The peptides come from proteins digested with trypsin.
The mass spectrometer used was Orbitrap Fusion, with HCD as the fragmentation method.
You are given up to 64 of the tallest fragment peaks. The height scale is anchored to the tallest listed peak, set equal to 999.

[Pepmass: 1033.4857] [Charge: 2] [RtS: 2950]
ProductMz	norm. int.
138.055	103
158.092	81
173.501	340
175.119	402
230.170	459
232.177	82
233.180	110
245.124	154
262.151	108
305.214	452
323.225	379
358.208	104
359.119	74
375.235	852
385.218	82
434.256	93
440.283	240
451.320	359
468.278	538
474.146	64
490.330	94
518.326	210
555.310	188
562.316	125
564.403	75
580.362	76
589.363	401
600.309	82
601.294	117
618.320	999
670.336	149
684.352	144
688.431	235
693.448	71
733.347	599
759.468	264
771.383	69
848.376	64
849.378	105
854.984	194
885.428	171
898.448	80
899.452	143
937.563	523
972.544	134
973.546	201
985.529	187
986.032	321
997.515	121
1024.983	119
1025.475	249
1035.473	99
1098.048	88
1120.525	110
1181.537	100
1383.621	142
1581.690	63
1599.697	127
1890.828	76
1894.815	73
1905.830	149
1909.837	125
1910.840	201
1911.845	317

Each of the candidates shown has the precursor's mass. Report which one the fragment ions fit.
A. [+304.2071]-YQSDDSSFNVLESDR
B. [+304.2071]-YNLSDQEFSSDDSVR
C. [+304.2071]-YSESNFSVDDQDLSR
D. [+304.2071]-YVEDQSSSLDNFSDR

C

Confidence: 99%
Peak identities:
y5 618.320
y3 375.235
y6 733.347
b1 468.278
cleaved tag 305.214
y1 175.119
a1 440.283
b2 555.310
b5 885.428
y2-NH3 245.124
b3 684.352
y5-NH3 601.294
y2 262.151
y3-NH3 358.208
y10 1181.537
y5-H2O 600.309
y1-NH3 158.092
internal-DDQ 359.119
b4 771.383
y7 848.376
internal-DDQD 474.146